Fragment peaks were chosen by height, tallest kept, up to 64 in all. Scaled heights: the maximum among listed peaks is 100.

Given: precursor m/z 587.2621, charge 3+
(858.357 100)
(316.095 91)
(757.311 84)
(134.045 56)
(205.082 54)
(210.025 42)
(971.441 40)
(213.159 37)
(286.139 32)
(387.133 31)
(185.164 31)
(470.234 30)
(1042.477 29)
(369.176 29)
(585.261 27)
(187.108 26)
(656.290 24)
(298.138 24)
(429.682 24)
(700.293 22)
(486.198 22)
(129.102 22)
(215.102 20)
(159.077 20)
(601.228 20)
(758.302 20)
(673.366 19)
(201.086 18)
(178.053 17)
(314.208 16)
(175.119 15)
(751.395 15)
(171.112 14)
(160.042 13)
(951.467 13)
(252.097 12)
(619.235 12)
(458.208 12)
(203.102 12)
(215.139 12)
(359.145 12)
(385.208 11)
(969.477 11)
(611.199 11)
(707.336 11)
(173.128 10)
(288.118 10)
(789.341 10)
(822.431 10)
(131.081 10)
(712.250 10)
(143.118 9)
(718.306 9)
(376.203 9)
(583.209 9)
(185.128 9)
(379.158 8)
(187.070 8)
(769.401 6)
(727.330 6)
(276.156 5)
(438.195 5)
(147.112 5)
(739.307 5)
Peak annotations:
147.112: y1
276.156: y2
470.234: y4
585.261: y5
700.293: y6
757.311: y7
379.158: y7²⁺
858.357: y8
429.682: y8²⁺
971.441: y9
1042.477: y10
187.070: b2
619.235: b6
718.306: b7
789.341: b8
129.102: y1-H2O
316.095: b3-H2O
387.133: b4-H2O
486.198: b5-H2O
601.228: b6-H2O
159.077: a2
143.118: internal AV-CO
171.112: internal AV
185.128: internal AL
187.108: internal VD-CO
215.102: internal VD
215.139: internal LT
286.139: internal AVD
385.208: internal AVDV
Rank 1: EGM[Oxidation]AVDVALTGDDGHEK - high, 90%
Modified residues: oxidation on M3
Chemical formula: C71H114N20O30S
Calculated monoisotopic mass: 1758.7730 Da
Precursor mass error: -4.9 ppm
Backbone bonds with an ion: 11 of 16
Protein match: Two-component system response regulator (RAM_13340, A0A9R0U812)
Residues: 20-36
Protein's organism: Amycolatopsis mediterranei
Precursor neutral mass: 1758.764 Da

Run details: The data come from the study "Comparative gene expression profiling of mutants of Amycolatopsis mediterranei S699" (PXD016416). Taxonomy: Amycolatopsis mediterranei S699. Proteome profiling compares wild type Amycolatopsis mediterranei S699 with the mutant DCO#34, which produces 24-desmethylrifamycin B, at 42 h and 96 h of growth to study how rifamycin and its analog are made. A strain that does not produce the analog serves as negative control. Cleaved with trypsin. Which instrument? Q Exactive.